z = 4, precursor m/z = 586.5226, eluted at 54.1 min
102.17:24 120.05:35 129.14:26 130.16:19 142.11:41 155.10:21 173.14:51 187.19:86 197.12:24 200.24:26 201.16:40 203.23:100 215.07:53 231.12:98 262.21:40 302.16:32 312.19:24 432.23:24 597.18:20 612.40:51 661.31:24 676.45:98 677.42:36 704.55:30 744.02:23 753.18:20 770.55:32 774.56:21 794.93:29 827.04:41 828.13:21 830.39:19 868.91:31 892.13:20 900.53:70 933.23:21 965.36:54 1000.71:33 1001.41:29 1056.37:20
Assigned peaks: 120.05 is F immonium, 129.14 is y1-H2O, 187.19 is a2, 197.12 is b2-H2O, 215.07 is b2, 262.21 is y2, 432.23 is y4, 597.18 is y10++, 661.31 is y11++, 676.45 is y6, 677.42 is y6 isotope, 744.02 is y18+++, 770.55 is y12++, 827.04 is y13++, 900.53 is y14++, 965.36 is y15++, 1000.71 is y16++, 1056.37 is y9 or y17-H2O++
What it could be:
  ITEAEFLW[+31.9898]QHHQDPM[+15.9949]AVDK	0.85
Modified residues: dioxidation on W8 and oxidation on M15 | Molecular formula: C103H151N27O34S | Share of listed intensity explained: 49% | Backbone bonds with an ion: 12 of 18 | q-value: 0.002 | Observed mass: 2342.061 Da | Order taken from the database: H10-D13, P14-M15, A16-V17, D18-K19

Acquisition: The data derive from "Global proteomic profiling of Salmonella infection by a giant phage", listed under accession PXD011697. Origin (species): Salmonella phage SPN3US. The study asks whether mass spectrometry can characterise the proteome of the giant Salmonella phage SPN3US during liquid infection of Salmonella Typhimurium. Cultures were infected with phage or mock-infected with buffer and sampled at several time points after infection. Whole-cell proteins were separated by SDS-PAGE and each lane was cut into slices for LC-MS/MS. The sample: material: cells; medium: M9CA medium with glucose. Proteolytic enzyme: trypsin. Mass spectrometer: Orbitrap Fusion Lumos. Fragment m/z values are accurate only to about 0.5.